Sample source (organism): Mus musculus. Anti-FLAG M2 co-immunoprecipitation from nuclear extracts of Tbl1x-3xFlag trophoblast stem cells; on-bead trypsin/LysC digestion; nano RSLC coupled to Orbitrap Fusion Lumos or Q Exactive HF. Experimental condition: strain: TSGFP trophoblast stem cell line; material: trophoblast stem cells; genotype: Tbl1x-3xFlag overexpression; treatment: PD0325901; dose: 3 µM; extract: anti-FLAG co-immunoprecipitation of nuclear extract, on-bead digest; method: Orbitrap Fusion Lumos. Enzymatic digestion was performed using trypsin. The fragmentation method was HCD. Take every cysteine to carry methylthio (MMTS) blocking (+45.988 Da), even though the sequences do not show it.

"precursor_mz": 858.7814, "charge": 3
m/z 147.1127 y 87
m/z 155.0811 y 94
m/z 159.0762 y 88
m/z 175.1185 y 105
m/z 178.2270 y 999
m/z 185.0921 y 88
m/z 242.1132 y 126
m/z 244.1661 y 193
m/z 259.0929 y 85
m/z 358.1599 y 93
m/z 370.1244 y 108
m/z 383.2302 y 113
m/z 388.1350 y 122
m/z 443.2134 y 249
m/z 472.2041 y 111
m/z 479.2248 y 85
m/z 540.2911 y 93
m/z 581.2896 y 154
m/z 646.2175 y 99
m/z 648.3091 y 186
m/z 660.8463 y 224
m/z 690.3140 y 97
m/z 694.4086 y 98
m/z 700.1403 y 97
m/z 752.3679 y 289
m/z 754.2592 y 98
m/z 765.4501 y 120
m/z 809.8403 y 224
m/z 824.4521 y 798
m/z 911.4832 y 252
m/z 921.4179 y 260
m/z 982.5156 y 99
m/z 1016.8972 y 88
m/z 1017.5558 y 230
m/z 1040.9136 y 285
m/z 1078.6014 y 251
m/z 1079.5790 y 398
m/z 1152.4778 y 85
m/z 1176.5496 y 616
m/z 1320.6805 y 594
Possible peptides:
* ADTTTPTPTAILAPGSPASPPGSLEPK (very likely)
PTMs: none
Elemental formula: C113H184N28O40
Monoisotopic mass: 2573.3225 Da
Error: -0.0 ppm
Intensity explained: 39%
Backbone bonds with an ion: 7 of 26
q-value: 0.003
Protein match: Bromodomain-containing protein 2 (Brd2, Q7JJ13)
Neutral mass: 2573.322 Da
Identified fragments:
- y8, 824.4521
- y14, 1320.6805
- y11, 1079.5790
- y9, 911.4832
- y14^2, 660.8463
- y2, 244.1661
- int. PPGSLE, 581.2896
- int. PGS, 242.1132
- int. PTAI, 383.2302
- b5-H2O, 472.2041
- y10, 982.5156
- y11^2, 540.2911
- a2, 159.0762
- y1, 147.1127